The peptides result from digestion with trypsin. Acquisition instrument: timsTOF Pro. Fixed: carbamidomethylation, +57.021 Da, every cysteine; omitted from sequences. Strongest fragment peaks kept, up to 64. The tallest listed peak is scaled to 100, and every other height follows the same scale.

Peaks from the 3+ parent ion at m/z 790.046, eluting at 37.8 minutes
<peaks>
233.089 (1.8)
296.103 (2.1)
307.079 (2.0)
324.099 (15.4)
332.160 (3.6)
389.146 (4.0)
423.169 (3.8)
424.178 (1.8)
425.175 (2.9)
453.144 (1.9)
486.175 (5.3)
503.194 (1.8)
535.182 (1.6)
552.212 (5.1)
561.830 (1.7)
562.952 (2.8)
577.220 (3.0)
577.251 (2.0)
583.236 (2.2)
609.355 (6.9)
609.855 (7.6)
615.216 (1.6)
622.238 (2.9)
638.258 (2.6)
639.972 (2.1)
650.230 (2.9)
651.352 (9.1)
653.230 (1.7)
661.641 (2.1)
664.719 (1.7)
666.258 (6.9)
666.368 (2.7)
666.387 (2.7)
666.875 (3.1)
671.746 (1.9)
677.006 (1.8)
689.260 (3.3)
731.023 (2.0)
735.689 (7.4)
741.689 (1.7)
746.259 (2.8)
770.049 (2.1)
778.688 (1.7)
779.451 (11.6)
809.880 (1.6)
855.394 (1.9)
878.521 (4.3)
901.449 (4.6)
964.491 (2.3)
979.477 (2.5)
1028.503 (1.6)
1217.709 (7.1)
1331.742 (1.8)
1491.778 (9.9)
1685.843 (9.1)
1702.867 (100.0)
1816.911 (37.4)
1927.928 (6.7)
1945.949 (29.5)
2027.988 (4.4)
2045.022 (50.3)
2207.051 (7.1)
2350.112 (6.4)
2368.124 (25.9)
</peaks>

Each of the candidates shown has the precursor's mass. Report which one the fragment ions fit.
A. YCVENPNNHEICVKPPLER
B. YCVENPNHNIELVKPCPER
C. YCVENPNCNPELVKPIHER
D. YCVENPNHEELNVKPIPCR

It's C: YCVENPNCNPELVKPIHER.

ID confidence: secure
Labelled peaks:
a2 296.103
b2 324.099
CVE internal 389.146
b3 423.169
NPNC internal 486.175
CVEN internal 503.194
b4 552.212
y10^2+ 609.355
y10^2+ 13C 609.855
a5 638.258
y5 651.352
b5 666.258
y11^2+ 666.368
y11^2+ 13C 666.875
y18^3+ 735.689
y6 779.451
y7 878.521
y10 1217.709
y11 1331.742
y12 1491.778
y14-NH3 1685.843
y14 1702.867
y15 1816.911
y16 1945.949
y17-NH3 2027.988
y17 2045.022
parent 2368.124